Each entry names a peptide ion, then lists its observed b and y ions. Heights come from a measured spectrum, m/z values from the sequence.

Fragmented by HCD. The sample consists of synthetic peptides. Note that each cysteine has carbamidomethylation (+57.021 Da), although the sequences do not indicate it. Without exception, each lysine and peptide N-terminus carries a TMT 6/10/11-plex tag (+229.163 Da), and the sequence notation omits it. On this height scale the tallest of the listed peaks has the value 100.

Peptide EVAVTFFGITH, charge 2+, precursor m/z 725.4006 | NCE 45
156.08 100 y1
257.12 30 y2
359.21 44 b1
458.28 45 b2
529.32 80 b3
628.39 46 b4
729.43 39 b5
876.50 14 b6
1023.57 5 b7
1080.59 5 b8

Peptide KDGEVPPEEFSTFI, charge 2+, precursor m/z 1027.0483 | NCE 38
279.17 16 y2
587.43 11 b1
591.35 2 b7^2+
655.87 23 b8^2+
702.46 28 b2
720.39 42 b9^2+
759.48 7 b3
793.93 11 b10^2+
837.44 5 b11^2+
888.52 100 b4
987.59 80 b5
1066.51 10 y9
1084.64 3 b6
1310.74 3 b8
1439.78 3 b9

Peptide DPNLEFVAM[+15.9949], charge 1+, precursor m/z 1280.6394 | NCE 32
166.05 1 y1
237.09 3 y2
345.20 55 b1
442.25 3 b2
483.23 1 y4
556.29 23 b3
669.38 31 b4
798.42 100 b5
936.45 3 y8
945.49 97 b6
1044.56 66 b7
1115.59 33 b8

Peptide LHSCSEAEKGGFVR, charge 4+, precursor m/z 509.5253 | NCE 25
175.12 12 y1
240.66 17 b2^2+
284.18 18 b3^2+
343.25 7 b1
364.19 23 b4^2+
364.88 2 y8^3+
407.71 9 b5^2+
446.78 16 y6^2+
472.23 21 b6^2+
480.31 40 b2
490.25 7 y11^3+
500.93 5 b9^3+
507.75 8 b7^2+
511.30 24 y7^2+
519.26 16 y12^3+
519.94 9 b10^3+
535.30 11 y5
538.95 6 b11^3+
546.82 56 y8^2+
564.95 2 y13^3+
567.35 7 b3
572.27 5 b8^2+
587.97 9 b12^3+
611.34 36 y9^2+
620.99 3 b13^3+
654.86 100 y10^2+
734.87 25 y11^2+
778.39 14 y12^2+

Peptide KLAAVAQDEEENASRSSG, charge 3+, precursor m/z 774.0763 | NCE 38
163.07 1 y2
250.10 1 y3
294.22 14 b1^2+
350.76 21 b2^2+
386.28 73 b3^2+
406.20 3 y4
421.80 100 b4^2+
471.33 56 b5^2+
493.24 6 y5
506.85 27 b6^2+
564.27 6 y6
570.88 9 b7^2+
587.43 6 b1
628.39 20 b8^2+
678.32 11 y7
692.91 6 b9^2+
700.51 3 b2
757.43 5 b10^2+
771.55 5 b3
807.36 8 y8
821.96 3 b11^2+
842.59 9 b4
936.40 7 y9
941.65 5 b5
1012.69 3 b6
1065.44 10 y10
1180.47 9 y11
1308.53 3 y12
1379.57 5 y13
1478.64 1 y14